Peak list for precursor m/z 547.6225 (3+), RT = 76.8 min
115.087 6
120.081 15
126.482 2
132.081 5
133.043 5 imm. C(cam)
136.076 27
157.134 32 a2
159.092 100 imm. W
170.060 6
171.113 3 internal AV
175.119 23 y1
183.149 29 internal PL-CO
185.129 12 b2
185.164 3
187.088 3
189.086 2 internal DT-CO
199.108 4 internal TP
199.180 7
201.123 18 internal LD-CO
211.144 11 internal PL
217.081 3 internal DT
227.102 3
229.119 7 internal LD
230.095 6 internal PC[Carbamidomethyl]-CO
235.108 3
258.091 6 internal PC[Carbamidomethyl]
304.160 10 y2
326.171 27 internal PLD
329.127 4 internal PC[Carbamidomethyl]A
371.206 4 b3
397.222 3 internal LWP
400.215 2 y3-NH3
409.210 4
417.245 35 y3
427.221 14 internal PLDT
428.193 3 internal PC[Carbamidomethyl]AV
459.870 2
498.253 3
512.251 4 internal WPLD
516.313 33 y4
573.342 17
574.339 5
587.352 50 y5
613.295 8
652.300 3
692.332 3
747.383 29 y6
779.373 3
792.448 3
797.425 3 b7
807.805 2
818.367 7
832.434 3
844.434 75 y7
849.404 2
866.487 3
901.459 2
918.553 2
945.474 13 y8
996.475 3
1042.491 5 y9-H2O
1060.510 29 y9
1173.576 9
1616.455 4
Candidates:
  ALWPLDTPC[Carbamidomethyl]AVIER (confidence 99%)
PTMs: carbamidomethylation on C9
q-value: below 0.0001
Protein's organism: Sordaria macrospora
Measured neutral mass: 1639.846 Da
Order not fixed by the main ion series: A1-L2, P4-L5

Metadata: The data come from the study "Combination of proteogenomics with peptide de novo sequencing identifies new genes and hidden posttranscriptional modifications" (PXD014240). The material is from Sordaria macrospora. Conditions of this sample: strain: R19027 (wild type); genotype: wild type; genome: PRJNA391581; material: mycelium; time: 7 days; medium: BMM liquid medium; method: trypsin digestion, pH 8. Digest: trypsin.